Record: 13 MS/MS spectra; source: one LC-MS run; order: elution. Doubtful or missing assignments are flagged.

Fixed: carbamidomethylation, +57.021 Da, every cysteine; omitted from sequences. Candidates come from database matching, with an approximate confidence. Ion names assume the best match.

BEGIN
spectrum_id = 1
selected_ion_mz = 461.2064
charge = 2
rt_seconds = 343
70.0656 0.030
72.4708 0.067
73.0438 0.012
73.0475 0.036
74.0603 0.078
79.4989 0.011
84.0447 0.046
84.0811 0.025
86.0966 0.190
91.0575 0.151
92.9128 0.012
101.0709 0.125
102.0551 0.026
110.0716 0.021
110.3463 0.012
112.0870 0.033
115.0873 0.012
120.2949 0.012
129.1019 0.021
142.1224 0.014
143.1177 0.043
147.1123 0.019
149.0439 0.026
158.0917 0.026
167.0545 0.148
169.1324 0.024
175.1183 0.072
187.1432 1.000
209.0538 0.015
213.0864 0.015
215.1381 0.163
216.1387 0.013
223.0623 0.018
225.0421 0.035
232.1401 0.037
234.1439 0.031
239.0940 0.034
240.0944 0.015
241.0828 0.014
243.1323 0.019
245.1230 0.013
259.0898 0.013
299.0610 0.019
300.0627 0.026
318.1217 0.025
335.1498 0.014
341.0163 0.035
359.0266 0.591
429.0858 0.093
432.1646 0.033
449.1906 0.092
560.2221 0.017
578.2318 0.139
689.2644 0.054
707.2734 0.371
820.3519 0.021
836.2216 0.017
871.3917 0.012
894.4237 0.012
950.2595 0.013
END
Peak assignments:
y1 +R: 175.1183
y2 +C: 335.1498
y3 +N: 449.1906
y4 +E: 578.2318
y5 +E: 707.2734
y6 +L: 820.3519
b2 +TL: 215.1381
y1-NH3: 158.0917
y2-NH3: 318.1217
y3-NH3: 432.1646
y4-H2O: 560.2221
y5-H2O: 689.2644
a1: 74.0603
a2: 187.1432
int(EE-H2O): 241.0828
int(LE): 243.1323
int(EE): 259.0898
immonium E-H2O: 84.0447
immonium L/I: 86.0966
immonium E: 102.0551
immonium R-NH3: 112.0870
Top hit: TLEENCR
Certainty: very strong, 99%
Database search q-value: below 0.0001 | Neutral mass: 920.398 Da

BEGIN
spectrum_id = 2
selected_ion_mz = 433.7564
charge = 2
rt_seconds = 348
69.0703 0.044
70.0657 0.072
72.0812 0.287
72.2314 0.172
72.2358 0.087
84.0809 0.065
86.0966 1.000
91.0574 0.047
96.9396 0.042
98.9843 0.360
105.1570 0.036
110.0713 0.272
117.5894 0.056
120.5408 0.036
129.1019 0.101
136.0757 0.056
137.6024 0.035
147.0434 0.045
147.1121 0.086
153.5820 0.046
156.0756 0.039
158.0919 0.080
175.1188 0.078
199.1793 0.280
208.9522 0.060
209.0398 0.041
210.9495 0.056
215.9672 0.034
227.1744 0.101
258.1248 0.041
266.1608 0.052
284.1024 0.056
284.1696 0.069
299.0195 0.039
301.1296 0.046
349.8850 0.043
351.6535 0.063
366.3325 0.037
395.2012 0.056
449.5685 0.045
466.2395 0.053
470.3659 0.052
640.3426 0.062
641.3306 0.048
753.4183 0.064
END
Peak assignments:
y1 +K: 147.1121
y2 +H: 284.1696
y5 +VQE: 640.3426
y6 +L: 753.4183
b2 +IL: 227.1744
y1-H2O: 129.1019
y2-H2O: 266.1608
y3-H2O: 395.2012
a2: 199.1793
immonium V: 72.0812
immonium K-NH3: 84.0809
immonium L/I: 86.0966
immonium H: 110.0713
Top hit: ILVQEHK
Certainty: strong, 90%
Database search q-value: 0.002 | Neutral mass: 865.498 Da

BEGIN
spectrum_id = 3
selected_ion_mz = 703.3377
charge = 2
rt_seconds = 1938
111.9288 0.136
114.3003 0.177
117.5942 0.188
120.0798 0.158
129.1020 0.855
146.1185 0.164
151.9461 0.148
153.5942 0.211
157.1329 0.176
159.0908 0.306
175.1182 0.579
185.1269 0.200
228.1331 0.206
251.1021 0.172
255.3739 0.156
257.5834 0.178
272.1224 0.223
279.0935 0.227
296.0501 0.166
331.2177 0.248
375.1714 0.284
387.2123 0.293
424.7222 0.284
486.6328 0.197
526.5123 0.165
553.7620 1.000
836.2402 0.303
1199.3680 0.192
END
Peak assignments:
y1 +R: 175.1182
y2 +R: 331.2177
y7^2: 424.7222
y9^2 +EE: 553.7620
b2 +IA: 185.1269
a2: 157.1329
Top hit: IADEEGMLSERR
Certainty: strong, 90%
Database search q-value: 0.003 | Neutral mass: 1404.661 Da

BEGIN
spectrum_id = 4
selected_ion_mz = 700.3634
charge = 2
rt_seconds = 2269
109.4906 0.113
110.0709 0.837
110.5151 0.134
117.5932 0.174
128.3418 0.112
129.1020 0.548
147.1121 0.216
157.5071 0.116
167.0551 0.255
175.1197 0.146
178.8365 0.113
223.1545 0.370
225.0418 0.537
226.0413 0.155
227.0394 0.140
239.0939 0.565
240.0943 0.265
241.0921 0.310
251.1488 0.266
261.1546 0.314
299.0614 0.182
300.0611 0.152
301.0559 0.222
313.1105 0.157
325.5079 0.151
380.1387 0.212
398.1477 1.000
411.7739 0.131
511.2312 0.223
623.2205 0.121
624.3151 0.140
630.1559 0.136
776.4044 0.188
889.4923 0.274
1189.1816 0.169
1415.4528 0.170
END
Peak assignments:
y1 +K: 147.1121
y2 +N: 261.1546
y7: 776.4044
y8 +I: 889.4923
b3 +MEH: 398.1477
b4 +I: 511.2312
b5 +I: 624.3151
y1-H2O: 129.1020
b3-H2O: 380.1387
immonium H: 110.0709
Top hit: MEHIISVTVENK
Certainty: strong, 90%
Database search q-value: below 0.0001 | Neutral mass: 1398.712 Da

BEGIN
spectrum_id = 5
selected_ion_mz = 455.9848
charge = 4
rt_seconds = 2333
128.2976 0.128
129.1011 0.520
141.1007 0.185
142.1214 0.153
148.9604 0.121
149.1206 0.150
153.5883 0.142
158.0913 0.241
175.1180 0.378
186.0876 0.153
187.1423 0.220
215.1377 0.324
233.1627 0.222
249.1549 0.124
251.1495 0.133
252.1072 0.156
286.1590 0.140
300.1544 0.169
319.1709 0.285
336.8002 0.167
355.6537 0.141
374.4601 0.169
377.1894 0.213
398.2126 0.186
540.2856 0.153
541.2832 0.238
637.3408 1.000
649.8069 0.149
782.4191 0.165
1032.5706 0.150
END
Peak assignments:
y4: 398.2126
y6 +AA: 540.2856
y7 +P: 637.3408
y7^2: 319.1709
b2 +LT: 215.1377
y1-H2O: 129.1011
a2: 187.1423
int(HGG): 252.1072
int(PAAH): 377.1894
Top hit: LTFGHACVNALPAAHGGK
Certainty: weak, 60%
Alternative assignments: something unlisted (weak, 40%)
Neutral mass: 1819.910 Da

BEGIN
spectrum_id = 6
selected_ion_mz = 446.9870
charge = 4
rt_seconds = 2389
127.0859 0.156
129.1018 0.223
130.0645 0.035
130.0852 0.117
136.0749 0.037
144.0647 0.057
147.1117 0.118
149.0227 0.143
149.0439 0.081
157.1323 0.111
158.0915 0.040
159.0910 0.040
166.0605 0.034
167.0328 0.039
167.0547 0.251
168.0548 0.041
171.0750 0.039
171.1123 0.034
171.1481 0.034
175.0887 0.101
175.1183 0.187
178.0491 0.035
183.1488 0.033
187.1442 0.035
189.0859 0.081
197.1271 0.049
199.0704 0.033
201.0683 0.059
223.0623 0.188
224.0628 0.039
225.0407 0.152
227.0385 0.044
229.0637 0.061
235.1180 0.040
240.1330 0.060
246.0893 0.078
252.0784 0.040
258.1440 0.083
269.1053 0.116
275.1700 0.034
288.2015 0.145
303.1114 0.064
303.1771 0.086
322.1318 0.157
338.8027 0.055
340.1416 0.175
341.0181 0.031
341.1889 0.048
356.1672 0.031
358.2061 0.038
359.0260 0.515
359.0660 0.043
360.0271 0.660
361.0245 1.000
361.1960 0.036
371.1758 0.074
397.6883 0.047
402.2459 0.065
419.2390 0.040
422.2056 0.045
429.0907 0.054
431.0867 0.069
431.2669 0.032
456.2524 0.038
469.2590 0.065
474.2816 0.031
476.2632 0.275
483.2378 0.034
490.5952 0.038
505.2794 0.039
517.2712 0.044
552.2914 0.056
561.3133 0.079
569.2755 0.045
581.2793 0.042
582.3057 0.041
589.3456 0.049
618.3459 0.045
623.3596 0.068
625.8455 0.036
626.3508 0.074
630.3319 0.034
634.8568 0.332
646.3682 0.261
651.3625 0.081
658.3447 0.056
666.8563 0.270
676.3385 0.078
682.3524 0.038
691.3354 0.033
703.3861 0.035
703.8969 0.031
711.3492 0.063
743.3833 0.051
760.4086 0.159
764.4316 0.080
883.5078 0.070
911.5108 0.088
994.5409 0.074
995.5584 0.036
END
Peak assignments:
y1 +K: 147.1117
y2 +Q: 275.1700
y3 +M[+15.9949]: 422.2056
y4 +F: 569.2755
y5 +L: 682.3524
y11^2: 666.8563
y12^3 +H: 490.5952
b10^2: 552.2914
y1-H2O: 129.1018
y1-NH3: 130.0852
y2-NH3: 258.1440
y3-CH4SO: 358.2061
y4-CH4SO: 505.2794
y11-CH4SO^2: 634.8568
y11-NH3^2: 658.3447
a2: 157.1323
Top hit: IAMHPSRPNVLFM[+15.9949]QK
Certainty: strong, 90%
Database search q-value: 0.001 | Neutral mass: 1783.919 Da

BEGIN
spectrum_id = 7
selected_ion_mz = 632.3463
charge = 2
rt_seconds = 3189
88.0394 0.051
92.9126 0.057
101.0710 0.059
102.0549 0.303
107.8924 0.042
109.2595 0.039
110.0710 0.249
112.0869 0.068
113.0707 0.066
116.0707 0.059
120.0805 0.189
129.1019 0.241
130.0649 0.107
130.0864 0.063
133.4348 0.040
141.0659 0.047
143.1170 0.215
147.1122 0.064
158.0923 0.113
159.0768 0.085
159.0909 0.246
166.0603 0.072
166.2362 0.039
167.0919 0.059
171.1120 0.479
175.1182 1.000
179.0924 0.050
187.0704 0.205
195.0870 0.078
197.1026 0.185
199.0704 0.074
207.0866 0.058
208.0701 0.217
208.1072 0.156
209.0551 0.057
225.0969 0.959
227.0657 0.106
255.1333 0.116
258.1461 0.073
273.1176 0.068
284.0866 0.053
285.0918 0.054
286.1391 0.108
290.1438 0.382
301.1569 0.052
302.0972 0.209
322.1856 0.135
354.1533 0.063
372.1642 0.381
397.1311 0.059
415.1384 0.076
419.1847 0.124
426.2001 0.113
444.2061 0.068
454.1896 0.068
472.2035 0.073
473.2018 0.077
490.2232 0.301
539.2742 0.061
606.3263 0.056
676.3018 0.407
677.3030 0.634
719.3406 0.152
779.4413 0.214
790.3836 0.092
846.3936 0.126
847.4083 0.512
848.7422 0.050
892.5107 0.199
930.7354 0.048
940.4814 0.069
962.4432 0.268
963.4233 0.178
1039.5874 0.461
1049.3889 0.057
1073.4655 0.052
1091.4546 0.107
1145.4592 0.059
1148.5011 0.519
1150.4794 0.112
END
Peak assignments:
y1 +R: 175.1182
y7: 779.4413
y9 +FL: 1039.5874
b2 +SH: 225.0969
b3 +F: 372.1642
y1-NH3: 158.0923
b2-H2O: 207.0866
b3-H2O: 354.1533
a2: 197.1026
immonium H: 110.0710
immonium R-NH3: 112.0869
immonium F: 120.0805
Top hit: SHFLFTAATLR
Certainty: strong, 90%
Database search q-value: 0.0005 | Neutral mass: 1262.678 Da
Another precursor seems to contribute: IGEDGLWAEDR [z=2] - b2 171.1120, y2 290.1438, y3 419.1847, b5 472.2035, y4 490.2232, y5 676.3018

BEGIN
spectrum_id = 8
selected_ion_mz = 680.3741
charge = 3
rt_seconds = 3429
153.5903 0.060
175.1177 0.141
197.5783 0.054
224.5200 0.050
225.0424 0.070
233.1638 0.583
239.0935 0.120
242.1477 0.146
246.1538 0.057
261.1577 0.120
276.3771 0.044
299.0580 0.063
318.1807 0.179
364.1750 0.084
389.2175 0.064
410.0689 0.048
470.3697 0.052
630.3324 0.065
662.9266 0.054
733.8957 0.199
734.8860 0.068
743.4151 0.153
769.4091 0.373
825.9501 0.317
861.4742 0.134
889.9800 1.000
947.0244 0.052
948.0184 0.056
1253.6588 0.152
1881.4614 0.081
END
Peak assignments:
y1 +R: 175.1177
y2 +A: 246.1538
y5 +QQQ: 630.3324
y6 +L: 743.4151
y11: 1253.6588
y13^2 +GR: 733.8957
y14^2 +A: 769.4091
y15^2 +L: 825.9501
y16^2 +A: 861.4742
y17^2 +G: 889.9800
b2 +FL: 261.1577
b3 +G: 318.1807
b4 +A: 389.2175
a2: 233.1638
int(LQ): 242.1477
Top hit: FLGALAGRPENAVLQQQAR
Certainty: very strong, 99%
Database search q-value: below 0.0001 | Neutral mass: 2038.100 Da

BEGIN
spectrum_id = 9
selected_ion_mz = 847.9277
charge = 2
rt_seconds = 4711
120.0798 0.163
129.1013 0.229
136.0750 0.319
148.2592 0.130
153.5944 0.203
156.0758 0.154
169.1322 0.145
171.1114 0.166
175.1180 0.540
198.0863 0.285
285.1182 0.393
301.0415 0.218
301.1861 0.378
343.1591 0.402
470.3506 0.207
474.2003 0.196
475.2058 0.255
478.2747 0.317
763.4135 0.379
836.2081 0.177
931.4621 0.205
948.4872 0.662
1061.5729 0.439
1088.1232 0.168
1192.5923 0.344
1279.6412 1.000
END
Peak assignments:
y1 +R: 175.1180
y4 +GFV: 478.2747
y7 +GVE: 763.4135
y9 +NA: 948.4872
y10 +I: 1061.5729
y12 +SM: 1279.6412
y9-NH3: 931.4621
b3-H2O: 198.0863
b4-H2O: 285.1182
int(GVEG): 343.1591
immonium F: 120.0798
Top hit: GSASISMINAGVEGFVR
Certainty: strong, 90%
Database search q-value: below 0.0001 | Neutral mass: 1693.841 Da

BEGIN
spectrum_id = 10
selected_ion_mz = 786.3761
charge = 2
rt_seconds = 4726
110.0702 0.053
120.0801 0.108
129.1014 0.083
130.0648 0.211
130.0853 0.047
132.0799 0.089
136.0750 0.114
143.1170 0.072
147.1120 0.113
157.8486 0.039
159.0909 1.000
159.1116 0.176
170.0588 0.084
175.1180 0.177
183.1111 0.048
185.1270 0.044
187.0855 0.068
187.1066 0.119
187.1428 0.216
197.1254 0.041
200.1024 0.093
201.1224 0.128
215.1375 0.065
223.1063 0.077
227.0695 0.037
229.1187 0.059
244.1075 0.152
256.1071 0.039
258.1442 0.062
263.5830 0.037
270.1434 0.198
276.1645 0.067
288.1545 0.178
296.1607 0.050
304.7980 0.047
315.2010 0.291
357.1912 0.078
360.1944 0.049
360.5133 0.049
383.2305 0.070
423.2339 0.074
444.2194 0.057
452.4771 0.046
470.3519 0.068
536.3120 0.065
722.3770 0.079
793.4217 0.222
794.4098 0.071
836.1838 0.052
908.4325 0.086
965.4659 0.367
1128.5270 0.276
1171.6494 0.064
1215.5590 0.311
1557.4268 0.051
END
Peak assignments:
y1 +R: 175.1180
y2 +T: 276.1645
y3 +F: 423.2339
y4 +L: 536.3120
y6 +QE: 793.4217
y7 +D: 908.4325
y8 +G: 965.4659
y9 +Y: 1128.5270
y10 +S: 1215.5590
b3 +LGW: 357.1912
b4 +S: 444.2194
a2: 143.1170
int(GW): 244.1075
immonium F: 120.0801
immonium Y: 136.0750
immonium W: 159.0909
Top hit: LGWSYGDQELFTR
Certainty: very strong, 99%
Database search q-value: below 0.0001 | Neutral mass: 1570.738 Da

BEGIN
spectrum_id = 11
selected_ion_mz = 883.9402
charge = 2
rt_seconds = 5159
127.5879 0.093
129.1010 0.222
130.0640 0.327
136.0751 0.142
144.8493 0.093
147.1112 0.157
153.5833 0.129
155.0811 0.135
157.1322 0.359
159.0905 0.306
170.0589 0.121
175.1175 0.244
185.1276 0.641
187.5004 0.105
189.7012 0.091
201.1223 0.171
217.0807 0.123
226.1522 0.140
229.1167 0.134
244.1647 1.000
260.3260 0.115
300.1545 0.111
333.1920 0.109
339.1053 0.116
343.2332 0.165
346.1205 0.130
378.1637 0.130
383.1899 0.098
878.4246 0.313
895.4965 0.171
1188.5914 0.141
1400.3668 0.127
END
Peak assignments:
y1 +K: 147.1112
y2 +P: 244.1647
y3 +V: 343.2332
y8: 878.4246
b2 +LA: 185.1276
y1-H2O: 129.1010
y2-H2O: 226.1522
a2: 157.1322
int(LD-CO): 201.1223
int(DT): 217.0807
int(LD): 229.1167
int(ALD): 300.1545
int(DTE): 346.1205
int(TEF): 378.1637
Top hit: LALDTEFVGEDSFVPK
Certainty: strong, 90%
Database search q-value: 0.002 | Neutral mass: 1765.866 Da

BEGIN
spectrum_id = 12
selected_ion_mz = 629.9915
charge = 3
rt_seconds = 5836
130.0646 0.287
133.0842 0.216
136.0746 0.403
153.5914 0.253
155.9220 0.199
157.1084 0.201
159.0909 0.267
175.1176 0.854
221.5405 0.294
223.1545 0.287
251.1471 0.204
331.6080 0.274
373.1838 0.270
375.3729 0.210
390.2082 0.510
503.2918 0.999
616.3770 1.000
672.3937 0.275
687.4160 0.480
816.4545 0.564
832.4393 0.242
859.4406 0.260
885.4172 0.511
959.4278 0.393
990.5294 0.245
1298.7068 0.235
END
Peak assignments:
y1 +R: 175.1176
y3 +SQ: 390.2082
y4 +L: 503.2918
y5 +L: 616.3770
y6 +A: 687.4160
y7 +E: 816.4545
b9: 959.4278
y1-H2O: 157.1084
y3-NH3: 373.1838
Top hit: ITDQLSDDAIEALLSQR
Certainty: strong, 90%
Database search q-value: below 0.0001 | Neutral mass: 1886.953 Da

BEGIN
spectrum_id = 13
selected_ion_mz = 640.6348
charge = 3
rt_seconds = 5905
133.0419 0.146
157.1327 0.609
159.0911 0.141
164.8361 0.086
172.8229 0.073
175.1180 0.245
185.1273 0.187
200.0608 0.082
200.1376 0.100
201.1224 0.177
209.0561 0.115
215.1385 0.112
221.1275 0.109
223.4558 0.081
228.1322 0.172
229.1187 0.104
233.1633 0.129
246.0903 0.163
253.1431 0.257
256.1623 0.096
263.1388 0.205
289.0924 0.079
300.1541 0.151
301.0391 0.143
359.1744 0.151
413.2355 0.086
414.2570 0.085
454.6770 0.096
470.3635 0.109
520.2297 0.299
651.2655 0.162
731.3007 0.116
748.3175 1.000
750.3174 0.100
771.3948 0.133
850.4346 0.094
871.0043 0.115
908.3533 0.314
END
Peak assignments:
y1 +R: 175.1180
y4 +CQG: 520.2297
y5 +M: 651.2655
y6 +P: 748.3175
y7 +C: 908.3533
y7^2: 454.6770
b2 +AI: 185.1273
b3 +D: 300.1541
b4 +L: 413.2355
b7 +MNL: 771.3948
a2: 157.1327
int(NL-CO): 200.1376
int(ID-CO): 201.1224
int(NL): 228.1322
int(ID): 229.1187
int(MN): 246.0903
int(QC): 289.0924
int(LMN): 359.1744
immonium C(cam): 133.0419
Top hit: AIDLMNLLQCPMCQGR
Certainty: very strong, 99%
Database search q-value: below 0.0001 | Neutral mass: 1918.883 Da

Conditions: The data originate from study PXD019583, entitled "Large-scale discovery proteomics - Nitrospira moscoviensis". The sample derives from Nitrospira moscoviensis. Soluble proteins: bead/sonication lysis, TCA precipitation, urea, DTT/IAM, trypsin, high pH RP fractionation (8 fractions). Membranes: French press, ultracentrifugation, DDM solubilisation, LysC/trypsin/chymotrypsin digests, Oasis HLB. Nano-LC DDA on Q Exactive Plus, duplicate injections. Recorded for this sample: run type: fraction series; strain: M-1; genome: NZ_CP011801.1; material: cells; medium: NOB mineral salts medium with nitrite; setting: membrane bioreactor, steady state; extract: soluble protein fraction, high pH reversed-phase fractionated; fraction: high pH fraction 8. Digestion was done with trypsin.